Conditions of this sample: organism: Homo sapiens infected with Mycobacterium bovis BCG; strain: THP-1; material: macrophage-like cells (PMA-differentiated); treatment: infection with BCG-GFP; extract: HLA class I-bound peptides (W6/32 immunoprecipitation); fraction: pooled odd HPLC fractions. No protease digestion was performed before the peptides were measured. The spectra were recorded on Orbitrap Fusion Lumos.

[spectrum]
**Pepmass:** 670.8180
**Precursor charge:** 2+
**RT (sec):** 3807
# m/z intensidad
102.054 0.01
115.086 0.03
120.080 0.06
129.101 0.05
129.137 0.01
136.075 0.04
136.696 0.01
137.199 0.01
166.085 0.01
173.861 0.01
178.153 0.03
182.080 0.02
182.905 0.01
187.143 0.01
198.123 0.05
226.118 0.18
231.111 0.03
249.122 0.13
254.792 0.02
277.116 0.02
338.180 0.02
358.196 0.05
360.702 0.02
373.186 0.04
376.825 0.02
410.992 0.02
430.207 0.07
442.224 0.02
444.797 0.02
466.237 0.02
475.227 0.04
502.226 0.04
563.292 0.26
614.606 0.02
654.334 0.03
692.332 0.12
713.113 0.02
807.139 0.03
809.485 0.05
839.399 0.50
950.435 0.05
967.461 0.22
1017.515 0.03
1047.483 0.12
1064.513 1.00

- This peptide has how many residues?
  Residues: 10.

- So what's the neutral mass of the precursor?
  By the relation M = (m/z − 1.00728) × 2, M is 1339.621 Da.

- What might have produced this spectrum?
  1. EFPQFEPQRY (prob. 0.99)

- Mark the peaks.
  1064.51 (y8), 839.40 (y6), 563.29 (y4), 967.46 (y7), 226.12 (PQ internal), 249.12 (a2), 692.33 (y5), 1047.48 (y8-NH3), 120.08 (Imm-F), 198.12 (PQ-CO internal), 950.44 (y7-NH3), 475.23 (y7-H2O^2), 502.23 (b4), 373.19 (FPQ internal), 136.08 (Imm-Y), 277.12 (b2), 466.24 (y3), 338.18 (y2), 182.08 (y1), 102.05 (a1)

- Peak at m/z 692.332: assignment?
  For m/z 692.332, the assignment is y5: the last 5 residues (EPQRY), charge 1+.

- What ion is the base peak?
  m/z 1064.513: y8, the last 8 residues (PQFEPQRY), charge 1+.